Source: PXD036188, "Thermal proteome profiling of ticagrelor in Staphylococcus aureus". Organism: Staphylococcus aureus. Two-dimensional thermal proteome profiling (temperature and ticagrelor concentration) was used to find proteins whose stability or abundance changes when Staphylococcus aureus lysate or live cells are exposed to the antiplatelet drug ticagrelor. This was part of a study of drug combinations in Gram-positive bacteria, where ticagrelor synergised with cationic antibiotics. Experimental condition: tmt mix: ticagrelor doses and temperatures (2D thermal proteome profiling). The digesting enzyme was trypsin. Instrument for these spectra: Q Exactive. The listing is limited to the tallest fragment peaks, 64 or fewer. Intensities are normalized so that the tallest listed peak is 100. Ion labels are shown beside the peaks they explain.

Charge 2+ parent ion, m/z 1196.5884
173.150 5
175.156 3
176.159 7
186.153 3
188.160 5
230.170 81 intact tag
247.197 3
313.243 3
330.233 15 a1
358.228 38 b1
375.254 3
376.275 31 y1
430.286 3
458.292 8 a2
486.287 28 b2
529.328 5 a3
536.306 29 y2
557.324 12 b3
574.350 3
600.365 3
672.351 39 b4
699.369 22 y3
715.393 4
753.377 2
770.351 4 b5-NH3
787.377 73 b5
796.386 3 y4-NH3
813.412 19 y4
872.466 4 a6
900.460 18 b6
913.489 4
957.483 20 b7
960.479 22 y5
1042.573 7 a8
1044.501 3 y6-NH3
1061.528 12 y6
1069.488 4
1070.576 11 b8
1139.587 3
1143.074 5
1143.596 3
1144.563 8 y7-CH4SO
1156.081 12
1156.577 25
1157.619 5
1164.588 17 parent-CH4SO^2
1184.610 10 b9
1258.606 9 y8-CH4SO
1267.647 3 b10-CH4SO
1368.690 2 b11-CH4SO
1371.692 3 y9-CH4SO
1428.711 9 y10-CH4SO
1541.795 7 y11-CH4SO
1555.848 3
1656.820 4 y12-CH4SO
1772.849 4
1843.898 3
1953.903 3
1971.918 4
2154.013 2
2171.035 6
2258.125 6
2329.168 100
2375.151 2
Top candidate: (tmt)-QQADDLGLNM(ox)TFNYC(cam)K(tmt), very strong, 99%
Modified residues: a TMT 6/10/11-plex tag on the N-terminus, oxidation on M10, carbamidomethylation on C15 and a TMT 6/10/11-plex tag on K16; Elemental formula: C97[13C]8H164N24[15N]2O33S2; Theoretical neutral mass: 2391.1605 Da; Precursor mass error: +0.7 ppm; Backbone bonds with an ion: 15 of 15; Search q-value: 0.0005; Residues the ladder does not order: none